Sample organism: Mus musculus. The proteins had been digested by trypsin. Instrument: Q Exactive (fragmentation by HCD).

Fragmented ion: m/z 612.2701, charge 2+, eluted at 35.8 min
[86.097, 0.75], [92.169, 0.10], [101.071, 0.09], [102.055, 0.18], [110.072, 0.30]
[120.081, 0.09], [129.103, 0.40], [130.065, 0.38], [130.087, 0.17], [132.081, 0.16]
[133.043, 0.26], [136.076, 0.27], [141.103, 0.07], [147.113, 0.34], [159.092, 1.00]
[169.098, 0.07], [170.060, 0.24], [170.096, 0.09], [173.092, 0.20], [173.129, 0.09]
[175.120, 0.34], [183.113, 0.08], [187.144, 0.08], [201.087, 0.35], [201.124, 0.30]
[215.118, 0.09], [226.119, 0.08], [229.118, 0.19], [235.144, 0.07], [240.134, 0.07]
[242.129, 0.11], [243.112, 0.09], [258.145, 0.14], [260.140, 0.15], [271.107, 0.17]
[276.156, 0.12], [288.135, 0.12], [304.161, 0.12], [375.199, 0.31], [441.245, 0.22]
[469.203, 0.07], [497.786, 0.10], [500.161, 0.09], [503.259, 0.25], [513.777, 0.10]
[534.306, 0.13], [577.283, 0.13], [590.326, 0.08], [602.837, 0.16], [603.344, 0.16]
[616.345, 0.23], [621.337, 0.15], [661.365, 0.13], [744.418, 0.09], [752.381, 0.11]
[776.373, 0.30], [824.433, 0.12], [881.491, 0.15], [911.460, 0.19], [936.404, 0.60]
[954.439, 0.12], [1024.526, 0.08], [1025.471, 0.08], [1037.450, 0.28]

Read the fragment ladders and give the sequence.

A neutral mass of 1222.526 Da follows from the precursor at m/z 612.2701 with charge 2+.

y series, C-terminal residue first, counted from water plus a proton (19.018):
y1 175.120: +156.102 = R
y2 304.161: +129.041 = E
y3 375.199: +71.038 = A
y4 503.259: +128.060 = Q
y5 616.345: +113.086 = L/I
y6 776.373: +160.028 = C(+57.02)
y7 936.404: +160.031 = C(+57.02)
y8 1037.450: +101.046 = T
Gap from the last y ion to MH+: 186.08 = W

It matches WTC[Carbamidomethyl]C[Carbamidomethyl]LQAER, which is 1222.522 Da by calculation. Caveat: nothing in these steps tells L from I.

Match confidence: 0.99
Assignments:
- imm(L/I), 86.10
- imm(Q), 101.07
- imm(E), 102.06
- imm(C(cam)), 133.04
- imm(W), 159.09
- y1, 175.12
- a2, 260.14
- b2, 288.14
- y2, 304.16
- y3, 375.20
- y4, 503.26
- y5, 616.35
- y6, 776.37
- y7, 936.40
- y8, 1037.45